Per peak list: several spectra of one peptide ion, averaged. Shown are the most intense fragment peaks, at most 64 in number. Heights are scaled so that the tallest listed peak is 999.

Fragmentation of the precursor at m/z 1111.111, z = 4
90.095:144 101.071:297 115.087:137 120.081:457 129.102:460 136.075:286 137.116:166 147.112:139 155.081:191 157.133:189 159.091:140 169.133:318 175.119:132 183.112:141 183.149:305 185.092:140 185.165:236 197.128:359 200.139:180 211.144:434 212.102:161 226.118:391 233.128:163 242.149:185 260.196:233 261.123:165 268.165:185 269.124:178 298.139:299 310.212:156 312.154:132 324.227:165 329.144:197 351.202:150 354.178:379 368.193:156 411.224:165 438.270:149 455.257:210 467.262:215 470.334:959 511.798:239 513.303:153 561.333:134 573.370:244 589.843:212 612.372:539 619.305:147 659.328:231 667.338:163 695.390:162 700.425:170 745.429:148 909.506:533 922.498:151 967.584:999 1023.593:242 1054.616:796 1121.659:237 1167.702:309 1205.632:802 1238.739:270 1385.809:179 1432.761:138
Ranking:
  AIAKEVPEAIVGAGTVLNPQQLAEVTEAGAQFAISPGLTEPLLK, 90%
Molecular formula: C200H330N50O63; Cleavages seen: 15 of 43; Species: Escherichia coli; Order taken from the database: A1-E5, P7-A9, A13-Q31, P36-L38, T39-E40, P41-L42
What each peak is:
90.095 144 ?
101.071 297 imm. Q
115.087 137 ?
120.081 457 imm. F
129.102 460 y1-H2O
136.075 286 ?
137.116 166 ?
147.112 139 y1
155.081 191 int(PG)
157.133 189 a2
159.091 140 ?
169.133 318 int(VP-CO)
175.119 132 ?
183.112 141 ?
183.149 305 int(PL-CO)
185.092 140 int(SP)
185.165 236 ?
197.128 359 int(VP)
200.139 180 int(AK)
211.144 434 int(PL)
212.102 161 int(NP)
226.118 391 int(PQ)
233.128 163 ?
242.149 185 int(QL)
260.196 233 y2
261.123 165 ?
268.165 185 int(PGL)
269.124 178 ?
298.139 299 int(PEA)
310.212 156 ?
312.154 132 ?
324.227 165 int(PLL)
329.144 197 int(EAGA)
351.202 150 ?
354.178 379 int(PQQ)
368.193 156 ?
411.224 165 b8-NH3 2+
438.270 149 ?
455.257 210 b9 2+
467.262 215 int(PQQL)
470.334 959 y4
511.798 239 b10 2+
513.303 153 b5
561.333 134 b11 2+
573.370 244 ?
589.843 212 b12 2+
612.372 539 b6
619.305 147 ?
659.328 231 ?
667.338 163 int(PQQLAE)
695.390 162 b15-H2O 2+
700.425 170 y6
745.429 148 ?
909.506 533 b9
922.498 151 ?
967.584 999 y9
1023.593 242 ?
1054.616 796 y10
1121.659 237 b11
1167.702 309 y11
1205.632 802 ?
1238.739 270 y12
1385.809 179 y13
1432.761 138 ?

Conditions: Sample species: Escherichia coli. Fragmentation = HCD.